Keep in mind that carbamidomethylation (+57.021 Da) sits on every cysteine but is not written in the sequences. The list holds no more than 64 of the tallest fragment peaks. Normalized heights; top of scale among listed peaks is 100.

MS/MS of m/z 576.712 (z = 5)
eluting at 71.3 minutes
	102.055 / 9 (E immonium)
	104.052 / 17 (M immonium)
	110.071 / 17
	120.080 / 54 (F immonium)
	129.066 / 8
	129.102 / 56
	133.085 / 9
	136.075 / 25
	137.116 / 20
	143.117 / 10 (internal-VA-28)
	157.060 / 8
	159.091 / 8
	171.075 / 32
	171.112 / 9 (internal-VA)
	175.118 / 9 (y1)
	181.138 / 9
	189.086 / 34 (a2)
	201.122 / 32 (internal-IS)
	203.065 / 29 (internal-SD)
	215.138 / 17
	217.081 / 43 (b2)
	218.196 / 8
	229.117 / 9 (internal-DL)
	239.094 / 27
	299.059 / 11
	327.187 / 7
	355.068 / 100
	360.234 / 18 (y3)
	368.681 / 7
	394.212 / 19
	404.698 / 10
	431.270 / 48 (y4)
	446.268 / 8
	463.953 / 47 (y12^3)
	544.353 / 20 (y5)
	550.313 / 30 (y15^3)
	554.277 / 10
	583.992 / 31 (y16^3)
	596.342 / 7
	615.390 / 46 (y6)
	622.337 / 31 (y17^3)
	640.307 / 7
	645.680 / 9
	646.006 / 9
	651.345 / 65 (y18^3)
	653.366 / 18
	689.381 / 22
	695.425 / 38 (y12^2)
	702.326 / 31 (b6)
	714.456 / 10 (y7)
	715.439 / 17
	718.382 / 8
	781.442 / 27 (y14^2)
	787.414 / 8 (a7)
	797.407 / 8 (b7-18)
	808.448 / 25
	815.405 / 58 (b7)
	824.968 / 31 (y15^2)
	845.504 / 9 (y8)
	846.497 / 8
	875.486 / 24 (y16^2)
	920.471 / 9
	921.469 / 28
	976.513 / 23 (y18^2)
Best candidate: TDLEKDIISDTSGDFRKLMVALAKGR
P(correct): 99%
Chemical formula: C124H211N35O41S | Explained intensity: 60% | Bond coverage: 16 of 25 | Observed mass: 2878.524 Da

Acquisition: The material is from Homo sapiens. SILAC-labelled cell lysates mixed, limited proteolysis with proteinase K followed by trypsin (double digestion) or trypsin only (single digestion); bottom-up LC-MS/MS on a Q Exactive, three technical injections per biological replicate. Sample conditions: material: cell lysate; method: SILAC, Q Exactive; silac pair: MCF-10A vs MCF-7. The peptides come from proteins digested with trypsin. Precursor fragmentation: HCD.